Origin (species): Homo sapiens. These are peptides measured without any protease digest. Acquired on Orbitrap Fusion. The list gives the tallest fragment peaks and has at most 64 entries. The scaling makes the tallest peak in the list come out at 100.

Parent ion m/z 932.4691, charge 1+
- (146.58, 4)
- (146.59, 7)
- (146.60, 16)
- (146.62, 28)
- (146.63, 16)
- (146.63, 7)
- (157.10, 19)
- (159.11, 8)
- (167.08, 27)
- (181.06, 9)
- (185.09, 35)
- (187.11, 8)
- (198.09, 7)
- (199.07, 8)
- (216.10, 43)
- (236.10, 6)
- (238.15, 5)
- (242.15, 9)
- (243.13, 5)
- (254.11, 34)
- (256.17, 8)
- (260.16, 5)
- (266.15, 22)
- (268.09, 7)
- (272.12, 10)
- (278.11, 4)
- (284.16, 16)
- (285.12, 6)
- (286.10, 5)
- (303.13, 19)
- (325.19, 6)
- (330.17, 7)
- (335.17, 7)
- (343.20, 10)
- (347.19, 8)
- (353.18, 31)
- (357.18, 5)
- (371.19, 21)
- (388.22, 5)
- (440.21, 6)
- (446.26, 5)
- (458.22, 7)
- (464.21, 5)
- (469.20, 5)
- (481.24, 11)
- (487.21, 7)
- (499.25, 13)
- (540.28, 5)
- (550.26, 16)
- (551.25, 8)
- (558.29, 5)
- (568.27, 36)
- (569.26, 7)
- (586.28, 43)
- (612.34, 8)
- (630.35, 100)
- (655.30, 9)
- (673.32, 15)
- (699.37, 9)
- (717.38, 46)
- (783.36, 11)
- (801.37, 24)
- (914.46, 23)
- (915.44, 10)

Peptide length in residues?
It contains 9 residues.

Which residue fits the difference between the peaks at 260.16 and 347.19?
The two peaks differ by 87.03; this matches serine (S), residue mass 87.03.

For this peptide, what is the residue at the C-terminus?
Leucine or isoleucine, L/I.

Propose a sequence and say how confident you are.
SQSPSVSQL
Estimated probability: 99%

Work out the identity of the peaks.
260.16 (y2 +QL) | 347.19 (y3 +S) | 446.26 (y4 +V) | 630.35 (y6 +PS) | 717.38 (y7 +S) | 216.10 (b2 +SQ) | 303.13 (b3 +S) | 487.21 (b5 +PS) | 586.28 (b6 +V) | 673.32 (b7 +S) | 801.37 (b8 +Q) | 242.15 (y2-H2O) | 612.34 (y6-H2O) | 699.37 (y7-H2O) | 469.20 (b5-H2O) | 568.27 (b6-H2O) | 569.26 (b6-NH3) | 655.30 (b7-H2O) | 783.36 (b8-H2O) | 558.29 (a6) | 914.46 (parent-H2O) | 915.44 (parent-NH3) | 157.10 (int. SP-CO) | 159.11 (int. SV-CO) | 167.08 (int. SP-H2O) | 185.09 (int. SP) | 187.11 (int. SV) | 254.11 (int. SPS-H2O) | 266.15 (int. PSV-H2O) | 272.12 (int. SPS) | 284.16 (int. PSV) | 371.19 (int. SPSV) | 499.25 (int. PSVSQ)

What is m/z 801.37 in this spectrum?
Ion b8 is the peak at m/z 801.37: the first 8 residues (SQSPSVSQ), charge 1+.

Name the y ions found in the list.
y2, y3, y4, y6 and y7.

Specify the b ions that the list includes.
b2, b3, b5, b6, b7 and b8.

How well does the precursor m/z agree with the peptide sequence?
The theoretical value, m/z 932.4684, yields a relative error of +0.8 ppm.